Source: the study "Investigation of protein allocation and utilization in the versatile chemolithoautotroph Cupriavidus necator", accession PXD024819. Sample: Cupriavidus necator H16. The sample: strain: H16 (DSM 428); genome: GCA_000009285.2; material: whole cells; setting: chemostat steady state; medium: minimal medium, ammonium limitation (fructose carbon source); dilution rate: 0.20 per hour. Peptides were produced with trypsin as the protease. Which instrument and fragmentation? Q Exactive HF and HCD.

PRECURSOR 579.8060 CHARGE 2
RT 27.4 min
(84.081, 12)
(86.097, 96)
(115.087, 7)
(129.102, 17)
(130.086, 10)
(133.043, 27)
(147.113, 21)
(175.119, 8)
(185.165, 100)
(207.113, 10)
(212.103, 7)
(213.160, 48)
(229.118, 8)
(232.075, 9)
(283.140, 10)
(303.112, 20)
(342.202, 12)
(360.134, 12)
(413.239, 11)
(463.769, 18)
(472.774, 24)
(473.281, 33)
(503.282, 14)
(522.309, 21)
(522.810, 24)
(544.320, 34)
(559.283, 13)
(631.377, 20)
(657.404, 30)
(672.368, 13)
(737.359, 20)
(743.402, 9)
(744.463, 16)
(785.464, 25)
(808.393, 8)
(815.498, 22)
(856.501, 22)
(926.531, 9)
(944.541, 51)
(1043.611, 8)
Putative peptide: AAC[Carbamidomethyl]AQLAGAGIR (prob. 99%)
Modifications: carbamidomethylation on C3; Precursor mass error: -0.1 ppm; Share of listed intensity explained: 36%; Bond coverage: 6 of 11; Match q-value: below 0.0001; Source protein: Pyridoxine 5'-phosphate synthase (pdxJ, Q0K8N6); Position in protein: 124-135; Precursor neutral mass: 1157.597 Da
Labelled peaks: 175.119 -> y1; 473.281 -> y5; 544.320 -> y6; 657.404 -> y7; 785.464 -> y8; 856.501 -> y9; 303.112 -> b3; 115.087 -> a2; 360.134 -> internal C[Carbamidomethyl]AQ; 86.097 -> L/I immonium; 133.043 -> C(cam) immonium
Probably co-isolated: IVEAIKDQLK, 2+, precursor 578.85. Ions: 147.113 -> y1; 213.160 -> b2; 342.202 -> b3; 413.239 -> b4; 503.282 -> y4; 631.377 -> y5; 744.463 -> y6; 815.498 -> y7; 944.541 -> y8; 1043.611 -> y9